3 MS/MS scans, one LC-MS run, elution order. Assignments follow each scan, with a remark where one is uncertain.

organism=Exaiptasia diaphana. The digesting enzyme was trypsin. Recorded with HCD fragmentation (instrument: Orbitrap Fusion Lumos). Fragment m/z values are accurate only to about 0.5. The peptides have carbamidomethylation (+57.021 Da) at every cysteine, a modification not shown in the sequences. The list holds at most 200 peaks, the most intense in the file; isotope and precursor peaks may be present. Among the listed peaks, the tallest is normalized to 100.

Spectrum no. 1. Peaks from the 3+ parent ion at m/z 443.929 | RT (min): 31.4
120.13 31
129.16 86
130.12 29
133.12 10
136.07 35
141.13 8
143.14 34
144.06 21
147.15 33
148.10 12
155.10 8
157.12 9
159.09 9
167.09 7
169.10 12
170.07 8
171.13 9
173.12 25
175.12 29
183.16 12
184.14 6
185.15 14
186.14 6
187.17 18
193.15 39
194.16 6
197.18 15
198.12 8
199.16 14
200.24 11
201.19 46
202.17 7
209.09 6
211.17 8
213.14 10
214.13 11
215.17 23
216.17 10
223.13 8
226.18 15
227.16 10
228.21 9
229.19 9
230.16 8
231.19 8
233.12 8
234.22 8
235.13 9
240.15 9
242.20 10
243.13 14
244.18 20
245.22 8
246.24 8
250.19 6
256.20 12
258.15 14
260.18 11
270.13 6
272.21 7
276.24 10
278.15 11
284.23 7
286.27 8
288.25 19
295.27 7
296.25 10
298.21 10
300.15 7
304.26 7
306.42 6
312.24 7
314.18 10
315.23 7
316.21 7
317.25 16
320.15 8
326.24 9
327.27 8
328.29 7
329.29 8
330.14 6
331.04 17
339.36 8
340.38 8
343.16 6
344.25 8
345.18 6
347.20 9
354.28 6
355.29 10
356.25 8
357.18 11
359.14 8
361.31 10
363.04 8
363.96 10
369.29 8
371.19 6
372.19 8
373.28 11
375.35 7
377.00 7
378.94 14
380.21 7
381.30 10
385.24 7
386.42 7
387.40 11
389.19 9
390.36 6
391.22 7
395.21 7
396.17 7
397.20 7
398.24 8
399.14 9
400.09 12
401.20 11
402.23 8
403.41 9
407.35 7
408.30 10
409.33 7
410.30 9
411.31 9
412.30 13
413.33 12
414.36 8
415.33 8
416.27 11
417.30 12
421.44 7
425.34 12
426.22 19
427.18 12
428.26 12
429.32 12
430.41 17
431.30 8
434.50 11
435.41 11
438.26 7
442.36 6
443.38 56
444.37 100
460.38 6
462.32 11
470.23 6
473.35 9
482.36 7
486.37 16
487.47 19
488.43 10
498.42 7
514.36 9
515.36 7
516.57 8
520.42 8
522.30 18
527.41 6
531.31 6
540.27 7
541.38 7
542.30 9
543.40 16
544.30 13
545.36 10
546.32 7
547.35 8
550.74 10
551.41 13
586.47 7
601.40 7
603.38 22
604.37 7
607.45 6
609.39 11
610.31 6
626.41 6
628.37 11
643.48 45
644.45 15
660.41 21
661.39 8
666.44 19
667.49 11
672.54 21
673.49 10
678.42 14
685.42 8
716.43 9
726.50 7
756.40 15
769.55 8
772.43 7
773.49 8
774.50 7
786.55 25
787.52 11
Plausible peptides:
1. DKLSLIDKEIR, 90%
Elemental formula: C58H104N16O19 | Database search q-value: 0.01
Interpreted peaks: 175.12 y1; 244.18 b2; 288.25 y2; 329.29 a3; 417.30 y3; 527.41 y4-H2O; 545.36 y4; 660.41 y5; 661.39 y5 isotope; 773.49 y6

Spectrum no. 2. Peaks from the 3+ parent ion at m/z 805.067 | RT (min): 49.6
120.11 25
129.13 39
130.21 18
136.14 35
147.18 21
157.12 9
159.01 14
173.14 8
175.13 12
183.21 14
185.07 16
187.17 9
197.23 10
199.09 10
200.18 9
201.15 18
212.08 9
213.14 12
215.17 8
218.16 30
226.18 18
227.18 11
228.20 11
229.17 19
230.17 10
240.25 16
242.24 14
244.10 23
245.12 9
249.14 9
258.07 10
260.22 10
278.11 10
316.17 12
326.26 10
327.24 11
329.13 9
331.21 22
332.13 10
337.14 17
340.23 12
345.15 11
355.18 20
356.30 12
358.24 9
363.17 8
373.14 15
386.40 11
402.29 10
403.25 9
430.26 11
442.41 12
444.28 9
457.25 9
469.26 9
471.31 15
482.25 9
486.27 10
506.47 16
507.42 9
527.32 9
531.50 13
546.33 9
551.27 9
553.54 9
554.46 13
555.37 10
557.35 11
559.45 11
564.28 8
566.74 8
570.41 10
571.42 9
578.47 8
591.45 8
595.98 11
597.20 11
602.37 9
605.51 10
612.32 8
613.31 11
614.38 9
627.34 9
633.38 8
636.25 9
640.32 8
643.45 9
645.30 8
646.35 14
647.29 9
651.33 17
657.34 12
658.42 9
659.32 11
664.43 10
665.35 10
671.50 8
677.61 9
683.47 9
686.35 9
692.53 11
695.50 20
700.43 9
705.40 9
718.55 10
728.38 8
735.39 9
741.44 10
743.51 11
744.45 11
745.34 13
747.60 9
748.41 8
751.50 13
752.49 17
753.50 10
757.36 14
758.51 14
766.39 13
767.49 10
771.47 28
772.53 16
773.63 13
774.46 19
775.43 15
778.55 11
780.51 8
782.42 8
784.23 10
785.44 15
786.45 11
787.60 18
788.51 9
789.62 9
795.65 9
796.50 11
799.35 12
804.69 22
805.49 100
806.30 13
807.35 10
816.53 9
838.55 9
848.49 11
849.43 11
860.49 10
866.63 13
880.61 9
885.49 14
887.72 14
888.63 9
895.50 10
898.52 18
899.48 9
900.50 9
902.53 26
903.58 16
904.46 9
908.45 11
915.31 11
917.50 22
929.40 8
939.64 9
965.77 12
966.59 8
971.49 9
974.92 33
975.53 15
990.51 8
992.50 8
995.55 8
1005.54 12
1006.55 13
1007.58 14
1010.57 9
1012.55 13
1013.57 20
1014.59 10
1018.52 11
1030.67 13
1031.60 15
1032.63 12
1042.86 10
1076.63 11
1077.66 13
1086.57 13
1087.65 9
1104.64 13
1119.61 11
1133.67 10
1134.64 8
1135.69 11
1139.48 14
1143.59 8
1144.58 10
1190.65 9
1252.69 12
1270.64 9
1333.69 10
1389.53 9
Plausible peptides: none found

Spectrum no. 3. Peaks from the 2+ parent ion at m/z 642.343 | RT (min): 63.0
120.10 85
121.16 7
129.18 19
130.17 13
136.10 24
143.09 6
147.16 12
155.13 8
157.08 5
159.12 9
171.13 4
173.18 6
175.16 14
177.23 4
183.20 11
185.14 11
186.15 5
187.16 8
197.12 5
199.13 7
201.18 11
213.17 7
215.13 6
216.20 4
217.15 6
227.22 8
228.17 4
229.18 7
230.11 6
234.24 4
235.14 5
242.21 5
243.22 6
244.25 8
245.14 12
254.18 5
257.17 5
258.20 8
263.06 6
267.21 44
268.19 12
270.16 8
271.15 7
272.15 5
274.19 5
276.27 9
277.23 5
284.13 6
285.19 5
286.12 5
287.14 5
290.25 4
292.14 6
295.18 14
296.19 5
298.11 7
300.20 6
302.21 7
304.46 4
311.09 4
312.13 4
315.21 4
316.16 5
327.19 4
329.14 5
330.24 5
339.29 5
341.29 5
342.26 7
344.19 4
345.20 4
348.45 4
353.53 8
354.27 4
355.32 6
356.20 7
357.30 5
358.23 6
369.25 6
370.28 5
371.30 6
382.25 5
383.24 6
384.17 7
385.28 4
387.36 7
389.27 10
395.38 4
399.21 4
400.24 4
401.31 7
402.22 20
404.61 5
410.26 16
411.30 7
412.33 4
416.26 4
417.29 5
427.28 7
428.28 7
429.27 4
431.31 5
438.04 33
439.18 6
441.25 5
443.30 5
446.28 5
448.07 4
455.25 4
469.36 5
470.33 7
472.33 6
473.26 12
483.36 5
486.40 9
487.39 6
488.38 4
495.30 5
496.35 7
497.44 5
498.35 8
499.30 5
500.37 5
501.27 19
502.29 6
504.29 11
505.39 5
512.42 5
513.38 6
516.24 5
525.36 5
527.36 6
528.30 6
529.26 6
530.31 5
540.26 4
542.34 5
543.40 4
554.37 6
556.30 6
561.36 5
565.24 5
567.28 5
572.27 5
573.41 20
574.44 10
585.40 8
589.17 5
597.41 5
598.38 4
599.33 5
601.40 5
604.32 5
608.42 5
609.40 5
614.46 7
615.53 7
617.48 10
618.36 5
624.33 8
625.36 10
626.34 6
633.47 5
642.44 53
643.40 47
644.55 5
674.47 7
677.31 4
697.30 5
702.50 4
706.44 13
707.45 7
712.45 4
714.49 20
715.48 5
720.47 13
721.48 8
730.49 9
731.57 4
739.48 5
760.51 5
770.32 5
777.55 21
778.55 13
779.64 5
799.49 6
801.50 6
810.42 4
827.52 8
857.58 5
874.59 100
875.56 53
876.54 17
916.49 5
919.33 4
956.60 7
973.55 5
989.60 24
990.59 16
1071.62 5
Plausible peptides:
1. FFDPGFSVIVR, 99%
Elemental formula: C63H90N14O15 | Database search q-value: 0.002
Interpreted peaks: 175.16 y1; 267.21 a2; 274.19 y2; 295.18 b2; 382.25 a3; 387.36 y3; 389.27 y7++; 410.26 b3; 438.04 y8++; 486.40 y4; 573.41 y5; 574.44 y5 isotope; 702.50 y6-H2O; 720.47 y6; 721.48 y6 isotope; 777.55 y7; 778.55 y7 isotope; 874.59 y8; 875.56 y8 isotope; 989.60 y9; 990.59 y9 isotope